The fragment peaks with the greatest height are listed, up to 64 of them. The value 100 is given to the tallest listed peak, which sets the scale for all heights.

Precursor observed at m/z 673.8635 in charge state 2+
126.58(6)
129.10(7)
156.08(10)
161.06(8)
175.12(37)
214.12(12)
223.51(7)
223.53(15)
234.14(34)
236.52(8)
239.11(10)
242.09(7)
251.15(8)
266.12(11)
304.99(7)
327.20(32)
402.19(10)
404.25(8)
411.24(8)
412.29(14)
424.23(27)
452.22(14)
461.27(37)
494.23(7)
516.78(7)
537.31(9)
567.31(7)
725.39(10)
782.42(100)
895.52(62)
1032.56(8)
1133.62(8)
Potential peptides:
  VNTHLGSVQHVR - high
Modified residues: none | Theoretical neutral mass: 1345.7215 Da | Matched intensity: 59% | Cleavages seen: 7 of 11 | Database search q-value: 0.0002 | Taxon: Mus musculus | Order taken from the database: V1-N2, S7-Q9, H10-V11
Ions assigned:
175.12: y1
214.12: b2
239.11: internal TH
251.15: internal HL
266.12: internal QH
411.24: y3
424.23: a4
452.22: b4
516.78: y9^2+
567.31: y10^2+
725.39: y6
782.42: y7
895.52: y8
1032.56: y9
1133.62: y10

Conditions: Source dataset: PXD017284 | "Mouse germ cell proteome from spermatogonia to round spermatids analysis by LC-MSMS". Material from Mus musculus was analysed. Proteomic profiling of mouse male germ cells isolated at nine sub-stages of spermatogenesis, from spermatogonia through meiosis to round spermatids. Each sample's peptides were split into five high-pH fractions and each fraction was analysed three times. Recorded for this sample: material: male germ cells; fraction: fraction 4. enzyme=trypsin. Instrument = Q Exactive HF; fragmentation = HCD.